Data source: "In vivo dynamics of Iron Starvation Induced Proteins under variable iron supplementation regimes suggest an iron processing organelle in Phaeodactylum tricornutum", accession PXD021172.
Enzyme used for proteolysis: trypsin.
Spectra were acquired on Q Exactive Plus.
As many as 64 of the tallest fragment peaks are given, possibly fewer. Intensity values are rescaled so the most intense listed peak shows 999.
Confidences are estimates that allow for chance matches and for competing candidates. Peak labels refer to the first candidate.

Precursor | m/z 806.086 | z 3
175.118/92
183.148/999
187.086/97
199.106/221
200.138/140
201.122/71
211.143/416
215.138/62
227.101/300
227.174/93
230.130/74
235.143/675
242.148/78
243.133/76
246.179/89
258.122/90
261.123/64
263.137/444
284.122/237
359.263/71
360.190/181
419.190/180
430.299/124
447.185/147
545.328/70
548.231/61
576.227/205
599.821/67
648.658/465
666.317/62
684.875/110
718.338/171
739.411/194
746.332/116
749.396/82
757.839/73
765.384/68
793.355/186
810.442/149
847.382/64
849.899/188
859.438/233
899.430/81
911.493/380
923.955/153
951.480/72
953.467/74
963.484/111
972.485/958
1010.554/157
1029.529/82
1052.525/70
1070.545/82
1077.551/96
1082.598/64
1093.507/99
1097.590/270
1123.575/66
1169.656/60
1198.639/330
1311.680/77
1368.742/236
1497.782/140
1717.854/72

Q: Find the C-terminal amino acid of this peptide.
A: Lysine (K).

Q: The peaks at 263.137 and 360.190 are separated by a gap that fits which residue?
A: gap=97.053; residue=proline (P); residue mass=97.053

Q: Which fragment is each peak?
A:
246.179	y2
359.263	y3
430.299	y4
545.328	y5
739.411	y6
810.442	y7
911.493	y8
1010.554	y9
1097.590	y10
1198.639	y11
599.821	y11 2+
1368.742	y13
684.875	y13 2+
1497.782	y14
749.396	y14 2+
1717.854	y16
859.438	y16 2+
923.955	y17 2+
972.485	y18 2+
1077.551	y20 2+
263.137	b2
360.190	b3
963.484	y18-H2O 2+
235.143	a2
183.148	int. PL-CO
199.106	int. PE-CO
201.122	int. VT
211.143	int. PL
215.138	int. LT
227.101	int. PE
261.123	int. YP
284.122	int. PEG
447.185	int. PEGY
576.227	int. PEGYE

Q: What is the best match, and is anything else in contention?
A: VYPLPEGYEGLTSVTAH(+57.02)DALVK
How sure: very likely

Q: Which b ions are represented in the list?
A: b2 and b3.